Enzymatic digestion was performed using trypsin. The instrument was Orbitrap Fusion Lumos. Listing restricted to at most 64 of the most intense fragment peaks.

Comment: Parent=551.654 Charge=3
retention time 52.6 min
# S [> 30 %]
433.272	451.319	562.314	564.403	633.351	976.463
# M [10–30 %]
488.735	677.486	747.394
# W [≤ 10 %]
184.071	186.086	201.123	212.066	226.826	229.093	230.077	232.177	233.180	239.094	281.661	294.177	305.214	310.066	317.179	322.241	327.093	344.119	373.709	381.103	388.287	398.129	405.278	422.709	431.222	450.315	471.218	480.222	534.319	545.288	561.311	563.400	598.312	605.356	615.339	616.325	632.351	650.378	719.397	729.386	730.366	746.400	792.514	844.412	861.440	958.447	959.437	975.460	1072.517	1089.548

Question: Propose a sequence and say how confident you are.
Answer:
  (tmtpro)-QEANNDILK(tmtpro) | very high, 99%

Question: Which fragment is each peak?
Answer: 186.09 is AN internal | 229.09 is NN internal | 230.08 is ND internal | 305.21 is cleaved tag | 344.12 is NND internal | 405.28 is a1 | 433.27 is b1 | 451.32 is y1 | 534.32 is a2 | 545.29 is b2-NH3 | 562.31 is b2 | 564.40 is y2 | 605.36 is a3 | 615.34 is b3-H2O | 616.33 is b3-NH3 | 633.35 is b3 | 677.49 is y3 | 719.40 is a4 | 729.39 is b4-H2O | 730.37 is b4-NH3 | 747.39 is b4 | 792.51 is y4 | 844.41 is b5-NH3 | 861.44 is b5 | 958.45 is b6-H2O | 959.44 is b6-NH3 | 976.46 is b6 | 1072.52 is b7-NH3 | 1089.55 is b7